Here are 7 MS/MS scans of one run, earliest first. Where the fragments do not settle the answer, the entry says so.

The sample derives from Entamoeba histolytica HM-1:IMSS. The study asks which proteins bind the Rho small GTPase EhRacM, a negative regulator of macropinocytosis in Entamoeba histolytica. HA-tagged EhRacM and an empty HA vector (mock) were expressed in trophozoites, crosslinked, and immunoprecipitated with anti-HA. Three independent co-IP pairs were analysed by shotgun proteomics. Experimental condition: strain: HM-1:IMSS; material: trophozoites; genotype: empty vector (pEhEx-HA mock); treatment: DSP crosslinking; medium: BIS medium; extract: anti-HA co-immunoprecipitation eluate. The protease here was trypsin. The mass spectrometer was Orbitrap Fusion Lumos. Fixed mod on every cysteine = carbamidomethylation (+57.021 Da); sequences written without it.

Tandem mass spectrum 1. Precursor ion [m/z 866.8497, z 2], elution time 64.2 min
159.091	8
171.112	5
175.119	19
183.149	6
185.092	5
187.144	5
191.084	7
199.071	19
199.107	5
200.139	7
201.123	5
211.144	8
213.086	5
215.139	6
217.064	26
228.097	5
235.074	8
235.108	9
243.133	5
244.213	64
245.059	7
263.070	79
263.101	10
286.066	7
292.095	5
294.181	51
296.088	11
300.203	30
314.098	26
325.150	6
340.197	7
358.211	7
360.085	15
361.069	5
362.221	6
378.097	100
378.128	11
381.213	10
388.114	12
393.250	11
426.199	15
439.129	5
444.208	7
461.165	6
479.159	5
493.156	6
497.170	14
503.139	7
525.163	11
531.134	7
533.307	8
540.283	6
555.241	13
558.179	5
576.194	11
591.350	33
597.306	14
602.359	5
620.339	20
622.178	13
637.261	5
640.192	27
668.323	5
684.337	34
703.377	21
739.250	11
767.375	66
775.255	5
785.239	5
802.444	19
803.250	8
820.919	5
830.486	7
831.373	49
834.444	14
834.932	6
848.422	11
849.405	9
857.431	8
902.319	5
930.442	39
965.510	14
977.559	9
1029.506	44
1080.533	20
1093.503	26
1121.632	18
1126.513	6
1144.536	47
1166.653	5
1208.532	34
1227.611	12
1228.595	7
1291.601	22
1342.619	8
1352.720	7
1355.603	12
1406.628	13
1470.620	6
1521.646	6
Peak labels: 294.181 -> y2 | 393.250 -> y3 | 831.373 -> y7 | 930.442 -> y8 | 1093.503 -> y9 | 1208.532 -> y10 | 1355.603 -> y11 | 1470.620 -> y12 | 263.070 -> b2 | 378.097 -> b3 | 525.163 -> b4 | 640.192 -> b5 | 803.250 -> b6 | 902.319 -> b7 | 199.071 -> b2-CH4SO | 245.059 -> b2-H2O | 314.098 -> b3-CH4SO | 360.085 -> b3-H2O | 461.165 -> b4-CH4SO | 576.194 -> b5-CH4SO | 622.178 -> b5-H2O | 785.239 -> b6-H2O | 235.074 -> a2 | 497.170 -> a4 | 775.255 -> a6 | 378.128 -> internal DDF | 439.129 -> internal MSGM(diox) | 493.156 -> internal DDFD
Suggested sequence: M(ox)DDFDYVMSGM(diox)VFK
Assignment confidence: uncertain
Alternative assignments: M(ox)DDFDYVM(diox)SGMVFK (outside chance)
Taxon: Entamoeba histolytica

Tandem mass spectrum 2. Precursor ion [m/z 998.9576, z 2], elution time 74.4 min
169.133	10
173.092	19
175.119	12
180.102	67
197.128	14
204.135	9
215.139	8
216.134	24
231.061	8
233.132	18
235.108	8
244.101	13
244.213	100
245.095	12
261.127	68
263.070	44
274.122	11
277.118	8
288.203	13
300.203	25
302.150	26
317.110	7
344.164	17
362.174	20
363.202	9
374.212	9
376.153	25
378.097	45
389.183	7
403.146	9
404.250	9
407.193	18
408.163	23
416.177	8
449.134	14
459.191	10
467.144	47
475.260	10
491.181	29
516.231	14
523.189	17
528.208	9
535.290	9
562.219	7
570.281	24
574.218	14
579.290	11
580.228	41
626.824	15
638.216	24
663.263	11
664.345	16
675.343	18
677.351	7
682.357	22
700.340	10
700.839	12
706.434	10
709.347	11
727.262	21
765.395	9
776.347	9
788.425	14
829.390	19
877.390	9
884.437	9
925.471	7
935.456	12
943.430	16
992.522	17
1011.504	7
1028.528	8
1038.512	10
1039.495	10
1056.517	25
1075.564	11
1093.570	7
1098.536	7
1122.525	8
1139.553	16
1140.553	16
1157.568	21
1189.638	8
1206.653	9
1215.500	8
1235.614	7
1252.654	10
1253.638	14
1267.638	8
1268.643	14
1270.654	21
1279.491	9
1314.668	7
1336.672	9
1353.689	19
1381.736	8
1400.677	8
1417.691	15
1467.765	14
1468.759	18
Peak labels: 727.262 -> y6 | 173.092 -> b2 | 407.193 -> b4 | 535.290 -> b5 | 682.357 -> b6 | 829.390 -> b7 | 943.430 -> b8 | 1056.517 -> b9 | 1157.568 -> b10 | 579.290 -> b10++ | 1270.654 -> b11 | 302.150 -> b3-H2O | 389.183 -> b4-H2O | 664.345 -> b6-H2O | 765.395 -> b7-CH4SO | 992.522 -> b9-CH4SO | 1038.512 -> b9-H2O | 1039.495 -> b9-NH3 | 1093.570 -> b10-CH4SO | 1139.553 -> b10-H2O | 1140.553 -> b10-NH3 | 570.281 -> b10-H2O++ | 1206.653 -> b11-CH4SO | 1252.654 -> b11-H2O | 1253.638 -> b11-NH3 | 626.824 -> b11-H2O++ | 1028.528 -> a9 | 363.202 -> internal FSK | 408.163 -> internal M(diox)LM | 523.189 -> internal M(diox)LMD
Suggested sequence: ATFSKFM(ox)NLTLM(diox)LMDDA
Assignment confidence: uncertain
Alternative assignments: ATFSKFM(ox)NLTLMLM(diox)DDA (outside chance)
Taxon: Entamoeba histolytica

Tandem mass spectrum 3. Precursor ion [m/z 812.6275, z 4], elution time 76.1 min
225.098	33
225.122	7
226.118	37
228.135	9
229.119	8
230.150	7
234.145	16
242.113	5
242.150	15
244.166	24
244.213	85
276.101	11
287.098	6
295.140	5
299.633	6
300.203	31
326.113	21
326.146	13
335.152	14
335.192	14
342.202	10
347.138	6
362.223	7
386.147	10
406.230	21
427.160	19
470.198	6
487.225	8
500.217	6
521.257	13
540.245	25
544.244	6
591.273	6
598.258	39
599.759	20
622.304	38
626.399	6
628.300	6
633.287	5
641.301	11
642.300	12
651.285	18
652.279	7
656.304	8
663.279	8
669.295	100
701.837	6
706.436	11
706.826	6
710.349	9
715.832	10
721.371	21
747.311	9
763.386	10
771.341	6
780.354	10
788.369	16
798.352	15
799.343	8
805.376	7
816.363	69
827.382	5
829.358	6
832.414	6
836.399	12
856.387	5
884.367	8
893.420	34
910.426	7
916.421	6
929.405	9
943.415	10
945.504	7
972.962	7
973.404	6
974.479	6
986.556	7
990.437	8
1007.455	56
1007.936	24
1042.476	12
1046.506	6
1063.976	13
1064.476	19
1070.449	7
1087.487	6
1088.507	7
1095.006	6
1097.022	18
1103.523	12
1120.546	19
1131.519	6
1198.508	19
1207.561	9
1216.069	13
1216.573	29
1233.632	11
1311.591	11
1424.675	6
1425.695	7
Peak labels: 234.145 -> y2 | 335.192 -> y3 | 406.230 -> y4 | 521.257 -> y5 | 622.304 -> y6 | 721.371 -> y7 | 836.399 -> y8 | 893.420 -> y9 | 1007.455 -> y10 | 1120.546 -> y11 | 1233.632 -> y12 | 1103.523 -> y19++ | 1216.069 -> y21++ | 225.098 -> b2 | 326.146 -> b3 | 470.198 -> b5 | 598.258 -> b6 | 299.633 -> b6++ | 669.295 -> b7 | 335.152 -> b7++ | 816.363 -> b8 | 943.415 -> b16++ | 1063.976 -> b18++ | 990.437 -> y10-NH3 | 1095.006 -> y19-NH3++ | 1207.561 -> y21-NH3++ | 651.285 -> b7-H2O | 798.352 -> b8-H2O | 799.343 -> b8-NH3 | 641.301 -> a7 | 788.369 -> a8 | 226.118 -> internal PQ | 228.135 -> internal LN | 242.150 -> internal QL | 287.098 -> internal NGD | 386.147 -> internal PQC | 747.311 -> internal PQCVFD | 642.300 -> a7 isotope | 1064.476 -> b18++ isotope | 1216.573 -> y21++ isotope
Suggested sequence: SHTSGQAFPQCVFDHWQLLNGDVTDATSK picked at isotope +1
Assignment confidence: favoured
Alternative assignments: SHTSGQAFPQCVFDHWQ(deam)LLNGDVTDATSK (outside chance); SHTSGQAFPQ(deam)CVFDHWQLLNGDVTDATSK (outside chance)

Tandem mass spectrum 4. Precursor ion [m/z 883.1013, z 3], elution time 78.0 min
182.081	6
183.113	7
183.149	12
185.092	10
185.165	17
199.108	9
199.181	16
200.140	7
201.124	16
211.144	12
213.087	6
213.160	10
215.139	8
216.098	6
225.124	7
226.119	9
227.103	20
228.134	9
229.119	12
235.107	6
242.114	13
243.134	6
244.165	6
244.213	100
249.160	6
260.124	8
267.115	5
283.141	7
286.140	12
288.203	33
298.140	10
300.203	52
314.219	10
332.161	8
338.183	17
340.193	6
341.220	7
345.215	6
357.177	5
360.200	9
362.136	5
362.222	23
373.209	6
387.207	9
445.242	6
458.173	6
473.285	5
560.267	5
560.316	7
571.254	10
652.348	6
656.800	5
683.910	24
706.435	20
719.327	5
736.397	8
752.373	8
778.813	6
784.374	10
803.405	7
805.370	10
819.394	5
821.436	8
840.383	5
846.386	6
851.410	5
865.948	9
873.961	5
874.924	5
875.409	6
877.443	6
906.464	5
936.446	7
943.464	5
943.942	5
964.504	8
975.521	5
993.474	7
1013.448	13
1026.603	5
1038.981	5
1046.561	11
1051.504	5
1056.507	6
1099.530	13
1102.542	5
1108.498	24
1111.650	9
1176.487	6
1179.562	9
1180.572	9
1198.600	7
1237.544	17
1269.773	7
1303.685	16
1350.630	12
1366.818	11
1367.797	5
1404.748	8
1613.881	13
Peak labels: 360.200 -> y3 | 473.285 -> y4 | 560.316 -> y5 | 821.436 -> y7 | 936.446 -> y8 | 993.474 -> y9 | 1108.498 -> y10 | 1237.544 -> y11 | 1350.630 -> y12 | 213.160 -> b2 | 1099.530 -> b10 | 1198.600 -> b11 | 803.405 -> y7-H2O | 1180.572 -> b11-H2O | 185.165 -> a2
Suggested sequence: LVNSVNELDDVVLEN(deam)GDNFSLGQR
Assignment confidence: secure
Precursor error: +1.8 ppm
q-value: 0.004

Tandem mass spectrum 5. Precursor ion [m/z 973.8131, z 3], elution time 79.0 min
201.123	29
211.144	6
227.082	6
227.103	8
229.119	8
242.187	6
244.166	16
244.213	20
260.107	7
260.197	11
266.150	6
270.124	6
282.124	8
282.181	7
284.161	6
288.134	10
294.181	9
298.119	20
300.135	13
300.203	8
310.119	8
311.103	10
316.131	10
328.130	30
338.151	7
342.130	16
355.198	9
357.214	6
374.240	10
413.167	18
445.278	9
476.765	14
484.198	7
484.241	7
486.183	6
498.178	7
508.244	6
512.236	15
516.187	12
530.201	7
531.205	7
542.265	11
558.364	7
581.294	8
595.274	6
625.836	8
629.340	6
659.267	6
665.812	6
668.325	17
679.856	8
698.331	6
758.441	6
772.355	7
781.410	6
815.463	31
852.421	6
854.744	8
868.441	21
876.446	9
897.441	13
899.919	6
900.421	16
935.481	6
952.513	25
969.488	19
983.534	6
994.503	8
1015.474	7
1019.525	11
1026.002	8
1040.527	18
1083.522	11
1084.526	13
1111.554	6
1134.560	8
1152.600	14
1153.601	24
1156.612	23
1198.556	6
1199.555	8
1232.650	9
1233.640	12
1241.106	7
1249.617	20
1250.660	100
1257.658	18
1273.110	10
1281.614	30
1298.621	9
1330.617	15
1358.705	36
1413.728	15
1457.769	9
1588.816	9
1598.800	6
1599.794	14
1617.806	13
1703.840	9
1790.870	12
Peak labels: 260.197 -> y2 | 374.240 -> y3 | 445.278 -> y4 | 558.364 -> y5 | 758.441 -> y7 | 815.463 -> y8 | 952.513 -> y9 | 476.765 -> y9++ | 1156.612 -> y11 | 1257.658 -> y12 | 629.340 -> y12++ | 1358.705 -> y13 | 679.856 -> y13++ | 1457.769 -> y14 | 1588.816 -> y15 | 1703.840 -> y16 | 852.421 -> y16++ | 1790.870 -> y17 | 1026.002 -> y19++ | 1281.614 -> y24++ | 854.744 -> y24+++ | 897.441 -> y25+++ | 229.119 -> b2 | 357.214 -> b3 | 698.331 -> b6 | 868.441 -> b8 | 1015.474 -> b9 | 508.244 -> b9++ | 1330.617 -> b12 | 665.812 -> b12++ | 1273.110 -> b24++ | 242.187 -> y2-H2O | 1249.617 -> y24-CH4SO++ | 1198.556 -> b11-NH3 | 772.355 -> b14-NH3++ | 201.123 -> a2 | 342.130 -> internal PED | 355.198 -> internal KPE | 413.167 -> internal PEDA | 512.236 -> internal PEDAV | 659.267 -> internal PEDAVM(ox) | 1199.555 -> b11-NH3 isotope
Suggested sequence: DIKPEDAVM(ox)LSDMVTTGFHGAELANIK picked at isotope +1
Assignment confidence: secure
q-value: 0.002
Taxon: Entamoeba histolytica

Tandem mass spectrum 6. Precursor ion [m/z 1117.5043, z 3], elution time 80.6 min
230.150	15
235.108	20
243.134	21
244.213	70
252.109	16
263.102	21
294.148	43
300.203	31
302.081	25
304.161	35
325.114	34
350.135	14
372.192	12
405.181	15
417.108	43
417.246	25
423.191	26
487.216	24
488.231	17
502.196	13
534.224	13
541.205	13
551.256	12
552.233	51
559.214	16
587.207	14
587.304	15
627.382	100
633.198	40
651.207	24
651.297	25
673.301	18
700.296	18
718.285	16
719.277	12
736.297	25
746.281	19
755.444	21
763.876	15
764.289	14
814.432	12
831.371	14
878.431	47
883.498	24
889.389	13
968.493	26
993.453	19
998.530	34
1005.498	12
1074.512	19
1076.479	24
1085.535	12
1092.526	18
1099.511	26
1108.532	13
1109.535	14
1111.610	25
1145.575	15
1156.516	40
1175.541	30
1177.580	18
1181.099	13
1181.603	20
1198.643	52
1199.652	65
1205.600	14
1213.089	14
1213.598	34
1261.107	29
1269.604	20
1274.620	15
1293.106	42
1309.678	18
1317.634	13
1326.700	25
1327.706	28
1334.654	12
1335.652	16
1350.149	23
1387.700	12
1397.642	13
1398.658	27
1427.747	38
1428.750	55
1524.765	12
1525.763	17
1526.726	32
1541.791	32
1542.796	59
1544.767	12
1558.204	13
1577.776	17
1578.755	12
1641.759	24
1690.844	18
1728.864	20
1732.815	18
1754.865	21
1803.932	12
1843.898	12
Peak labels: 294.148 -> y2 | 423.191 -> y3 | 552.233 -> y4 | 651.297 -> y5 | 878.431 -> y7 | 993.453 -> y8 | 1156.516 -> y9 | 1269.604 -> y10 | 1398.658 -> y11 | 1526.726 -> y12 | 763.876 -> y12++ | 1641.759 -> y13 | 1754.865 -> y14 | 1005.498 -> y17++ | 1177.580 -> y20++ | 1213.089 -> y21++ | 1293.106 -> y22++ | 235.108 -> b2 | 350.135 -> b3 | 230.150 -> y2-CH4SO | 405.181 -> y3-H2O | 534.224 -> y4-H2O | 587.304 -> y5-CH4SO | 814.432 -> y7-CH4SO | 488.231 -> y8-H2O++ | 1092.526 -> y9-CH4SO | 1205.600 -> y10-CH4SO | 1334.654 -> y11-CH4SO | 1577.776 -> y13-CH4SO | 1690.844 -> y14-CH4SO | 1803.932 -> y15-CH4SO | 1145.575 -> y20-CH4SO++ | 1181.099 -> y21-CH4SO++ | 1261.107 -> y22-CH4SO++ | 1181.603 -> y21-CH4SO++ isotope | 1213.598 -> y21++ isotope | 1335.652 -> y11-CH4SO isotope
Suggested sequence: SFDN(deam)GMICASEQAAIIDKEIYDQVVEEM(ox)K
Assignment confidence: probable
Precursor error: -3.9 ppm

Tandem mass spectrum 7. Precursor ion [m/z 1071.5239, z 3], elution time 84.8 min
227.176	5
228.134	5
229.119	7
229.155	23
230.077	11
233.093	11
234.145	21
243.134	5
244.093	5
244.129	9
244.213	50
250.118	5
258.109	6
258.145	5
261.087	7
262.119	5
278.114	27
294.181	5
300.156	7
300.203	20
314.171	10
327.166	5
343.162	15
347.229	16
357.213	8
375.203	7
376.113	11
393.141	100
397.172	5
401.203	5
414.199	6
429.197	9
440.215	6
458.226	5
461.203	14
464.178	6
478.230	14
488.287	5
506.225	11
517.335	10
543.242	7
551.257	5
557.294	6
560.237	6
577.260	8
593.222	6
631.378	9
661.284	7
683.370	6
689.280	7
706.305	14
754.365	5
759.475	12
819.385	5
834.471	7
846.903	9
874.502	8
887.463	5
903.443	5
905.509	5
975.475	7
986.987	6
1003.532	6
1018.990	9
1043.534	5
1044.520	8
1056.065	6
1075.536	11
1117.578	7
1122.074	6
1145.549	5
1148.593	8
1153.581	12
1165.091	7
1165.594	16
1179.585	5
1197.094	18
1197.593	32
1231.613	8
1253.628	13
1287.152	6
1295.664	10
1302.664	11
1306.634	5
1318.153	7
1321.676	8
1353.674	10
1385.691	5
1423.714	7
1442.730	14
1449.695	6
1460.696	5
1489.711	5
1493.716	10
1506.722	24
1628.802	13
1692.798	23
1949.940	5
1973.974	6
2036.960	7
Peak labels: 234.145 -> y2 | 347.229 -> y3 | 517.335 -> y5 | 631.378 -> y6 | 759.475 -> y7 | 874.502 -> y8 | 1003.532 -> y9 | 1117.578 -> y10 | 1302.664 -> y12 | 1449.695 -> y13 | 1506.722 -> y14 | 1692.798 -> y15 | 846.903 -> y15++ | 903.443 -> y16++ | 1949.940 -> y18 | 975.475 -> y18++ | 2036.960 -> y19 | 1018.990 -> y19++ | 1075.536 -> y20++ | 1153.581 -> y22++ | 1197.094 -> y23++ | 1253.628 -> y24++ | 1318.153 -> y25++ | 1353.674 -> y26++ | 278.114 -> b2 | 393.141 -> b3 | 506.225 -> b4 | 577.260 -> b5 | 706.305 -> b6 | 819.385 -> b7 | 1489.711 -> b28++ | 1442.730 -> y14-CH4SO | 1628.802 -> y15-CH4SO | 986.987 -> y19-CH4SO++ | 1043.534 -> y20-CH4SO++ | 1165.091 -> y23-CH4SO++ | 1321.676 -> y26-CH4SO++ | 261.087 -> b2-NH3 | 376.113 -> b3-NH3 | 560.237 -> b5-NH3 | 689.280 -> b6-NH3 | 250.118 -> a2 | 478.230 -> a4 | 227.176 -> internal LI | 229.119 -> internal DI | 230.077 -> internal ND | 243.134 -> internal EI | 244.093 -> internal NE | 244.129 -> internal DK | 258.145 -> internal ISG | 300.156 -> internal DIA | 314.171 -> internal IAE | 343.162 -> internal NDI | 357.213 -> internal ISGV | 401.203 -> internal AEIS | 414.199 -> internal NDIA | 429.197 -> internal DIAE | 1165.594 -> y23-CH4SO++ isotope | 1197.593 -> y23++ isotope
Suggested sequence: YNDIAEISGVLSGSIWGM(ox)ANNEDKNGLISK picked at isotope +1
Assignment confidence: secure
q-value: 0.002
Taxon: Entamoeba histolytica